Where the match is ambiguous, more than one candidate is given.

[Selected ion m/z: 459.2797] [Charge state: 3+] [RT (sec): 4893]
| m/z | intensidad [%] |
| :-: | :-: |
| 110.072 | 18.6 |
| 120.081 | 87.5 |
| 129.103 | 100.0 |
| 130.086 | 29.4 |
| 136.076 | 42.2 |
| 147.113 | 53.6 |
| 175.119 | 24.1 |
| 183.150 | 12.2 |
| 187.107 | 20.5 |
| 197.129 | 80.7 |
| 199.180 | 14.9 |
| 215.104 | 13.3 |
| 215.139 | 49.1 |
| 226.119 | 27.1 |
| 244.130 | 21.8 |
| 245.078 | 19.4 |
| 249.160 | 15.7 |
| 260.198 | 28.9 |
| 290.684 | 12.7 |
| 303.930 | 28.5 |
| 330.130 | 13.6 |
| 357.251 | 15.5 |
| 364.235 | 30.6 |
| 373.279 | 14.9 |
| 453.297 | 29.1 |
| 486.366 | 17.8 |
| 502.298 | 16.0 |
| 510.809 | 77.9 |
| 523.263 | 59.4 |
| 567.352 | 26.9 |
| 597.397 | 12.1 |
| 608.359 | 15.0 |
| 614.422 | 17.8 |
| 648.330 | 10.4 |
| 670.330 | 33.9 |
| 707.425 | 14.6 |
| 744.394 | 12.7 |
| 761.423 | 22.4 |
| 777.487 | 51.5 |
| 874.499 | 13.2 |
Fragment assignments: 147.113 is y1 +K, 260.198 is y2 +I, 373.279 is y3 +L, 486.366 is y4 +L, 614.422 is y5 +Q, 777.487 is y6 +Y, 453.297 is y7^2 +K, 510.809 is y8^2 +D, 567.352 is y9^2 +I, 129.103 is y1-H2O, 130.086 is y1-NH3, 597.397 is y5-NH3, 502.298 is y8-NH3^2, 744.394 is b6-H2O, 215.139 is a2, 136.076 is imm. Y
Likeliest peptide: ELIDKYQLLIK
P(correct): 99%
Elemental formula: C65H110N14O18
Monoisotopic mass: 1374.8123 Da
Mass error: +3.6 ppm
Organism: Mus musculus
Measured neutral mass: 1374.817 Da
Order not fixed by the main ion series: E1-L2
Probable co-eluting peptide: LLHPFVFGQYR, charge 3, m/z 459.59; its peaks: 175.119 is y1, 364.235 is b3, 523.263 is y4, 608.359 is b5, 670.330 is y5, 707.425 is b6

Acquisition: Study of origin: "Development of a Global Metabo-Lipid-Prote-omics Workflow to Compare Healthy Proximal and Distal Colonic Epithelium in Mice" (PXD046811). Sample from Mus musculus. Sample details: genotype: wild type; health: healthy. The sample was digested using trypsin. Data were collected with HCD fragmentation on Q Exactive HF-X.